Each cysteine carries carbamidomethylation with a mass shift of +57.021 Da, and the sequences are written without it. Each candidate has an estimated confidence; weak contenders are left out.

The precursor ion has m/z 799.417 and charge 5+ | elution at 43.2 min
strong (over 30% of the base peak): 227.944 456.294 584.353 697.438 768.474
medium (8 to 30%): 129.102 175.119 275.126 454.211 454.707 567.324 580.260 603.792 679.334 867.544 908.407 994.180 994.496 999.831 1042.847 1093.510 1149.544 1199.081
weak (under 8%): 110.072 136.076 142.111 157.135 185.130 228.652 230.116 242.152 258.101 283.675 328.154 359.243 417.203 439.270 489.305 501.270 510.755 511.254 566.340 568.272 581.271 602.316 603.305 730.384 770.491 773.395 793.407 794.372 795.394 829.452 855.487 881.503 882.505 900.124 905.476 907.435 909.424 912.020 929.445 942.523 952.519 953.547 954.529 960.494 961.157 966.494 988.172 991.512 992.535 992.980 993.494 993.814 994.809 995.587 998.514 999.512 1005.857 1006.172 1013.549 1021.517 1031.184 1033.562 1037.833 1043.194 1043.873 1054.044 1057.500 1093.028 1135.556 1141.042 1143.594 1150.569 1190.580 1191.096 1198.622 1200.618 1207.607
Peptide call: HHAAYVN(deam)NLNATEEKYQEALVKGDVTTQVALQPALR (55%); else HHAAYVNN(deam)LNATEEKYQEALVKGDVTTQVALQPALR (40%)
Source protein: Superoxide dismutase (Sod2, G5BC70) | Protein positions: 54-89 | Measured neutral mass: 3992.049 Da
Peak annotations for the first candidate: 456.29: y4, 768.47: y7, 697.44: y6, 584.35: y5, 867.54: y8, 275.13: b2, 679.33: b6, 1199.08: b21++, 908.41: b8, 580.26: b5, 454.71: b8++, 1149.54: b20++, 175.12: y1, 603.79: b11++, 1042.85: b28+++, 567.32: y5-NH3, 794.37: b7, 242.15: LQ internal, 228.65: y4++, 511.25: b9++, 730.38: y33^5, 568.27: b10++, 992.98: b17++, 439.27: y4-NH3, 185.13: AL internal, 157.14: AL-CO internal, 417.20: b4, 230.12: TQ internal, 991.51: y27+++, 328.15: b3-H2O, 1141.04: b20-NH3++, 110.07: imm. H, 359.24: y3, 136.08: imm. Y, 1057.50: b18++, 1190.58: b21-NH3++, 995.59: y9

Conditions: Species listed for the study: Mus musculus and Heterocephalus glaber. Sample details: extract: in-gel tryptic digest. Cleavage enzyme: trypsin. Acquisition details: instrument Orbitrap Exploris 480, fragmentation HCD.